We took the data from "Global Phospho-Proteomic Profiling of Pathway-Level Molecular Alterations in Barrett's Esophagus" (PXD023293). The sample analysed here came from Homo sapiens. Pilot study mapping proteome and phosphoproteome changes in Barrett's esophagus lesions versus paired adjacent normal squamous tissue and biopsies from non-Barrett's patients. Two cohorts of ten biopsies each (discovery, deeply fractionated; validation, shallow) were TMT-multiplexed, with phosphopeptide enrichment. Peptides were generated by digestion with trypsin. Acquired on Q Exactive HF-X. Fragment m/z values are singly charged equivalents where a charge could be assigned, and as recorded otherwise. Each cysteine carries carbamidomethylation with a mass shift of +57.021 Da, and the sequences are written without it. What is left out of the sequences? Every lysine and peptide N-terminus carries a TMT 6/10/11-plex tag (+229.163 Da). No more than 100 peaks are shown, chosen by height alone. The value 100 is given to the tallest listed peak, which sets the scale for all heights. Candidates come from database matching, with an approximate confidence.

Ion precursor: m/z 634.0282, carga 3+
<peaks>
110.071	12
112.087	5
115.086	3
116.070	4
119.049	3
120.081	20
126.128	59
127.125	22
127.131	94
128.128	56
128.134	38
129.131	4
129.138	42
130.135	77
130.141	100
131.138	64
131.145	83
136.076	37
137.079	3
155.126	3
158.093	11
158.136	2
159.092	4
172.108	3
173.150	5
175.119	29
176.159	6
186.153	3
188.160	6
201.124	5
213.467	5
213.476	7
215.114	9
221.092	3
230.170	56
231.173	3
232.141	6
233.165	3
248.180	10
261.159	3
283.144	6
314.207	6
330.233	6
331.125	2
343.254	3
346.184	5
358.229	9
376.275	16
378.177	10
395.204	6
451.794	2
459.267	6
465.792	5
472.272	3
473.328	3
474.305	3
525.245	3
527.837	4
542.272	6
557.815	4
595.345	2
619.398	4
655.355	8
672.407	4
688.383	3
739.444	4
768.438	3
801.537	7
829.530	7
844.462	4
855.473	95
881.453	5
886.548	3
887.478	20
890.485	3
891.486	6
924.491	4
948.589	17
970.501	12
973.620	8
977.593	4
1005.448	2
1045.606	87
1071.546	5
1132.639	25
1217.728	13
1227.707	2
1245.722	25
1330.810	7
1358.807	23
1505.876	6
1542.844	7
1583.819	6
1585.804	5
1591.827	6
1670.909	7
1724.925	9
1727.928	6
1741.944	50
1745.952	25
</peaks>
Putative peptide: QNKTN(+0.98)SILFYGR, 99%
Chemical formula: C80[13C]8H140N20[15N]2O24
Theoretical neutral mass: 1899.0620 Da
Precursor mass error: +0.4 ppm
Intensity explained: 79%
Backbone bonds with an ion: 11 of 11
Order taken from the database: none
Peak assignments:
- R-NH3 immonium, 112.087
- F immonium, 120.081
- tag reporter, 126.128
- tag reporter, 127.125
- tag reporter, 127.131
- tag reporter, 128.128
- tag reporter, 128.134
- tag reporter, 129.131
- tag reporter, 129.138
- tag reporter, 130.135
- tag reporter, 130.141
- tag reporter, 131.138
- tag reporter, 131.145
- Y immonium, 136.076
- Y immonium M+1, 137.079
- y1-NH3, 158.093
- y1, 175.119
- int. SI, 201.124
- y2-NH3, 215.114
- int. YG, 221.092
- intact tag, 230.170
- intact tag M+1, 231.173
- y2, 232.141
- int. LF-CO, 233.165
- int. LF, 261.159
- int. SIL, 314.207
- a1, 330.233
- b1, 358.229
- y3-NH3, 378.177
- y3, 395.204
- b4^2+, 465.792
- b2, 472.272
- y4-NH3, 525.245
- y4, 542.272
- b6-H2O^2+, 557.815
- y5, 655.355
- int. NKTN(+0.98), 688.383
- y6, 768.438
- a3, 801.537
- b3, 829.530
- y7, 855.473
- y8, 970.501
- b5, 1045.606
- y9, 1071.546
- b6, 1132.639
- a7, 1217.728
- b7-H2O, 1227.707
- b7, 1245.722
- a8, 1330.810
- b8, 1358.807
- b9, 1505.876
- y11, 1542.844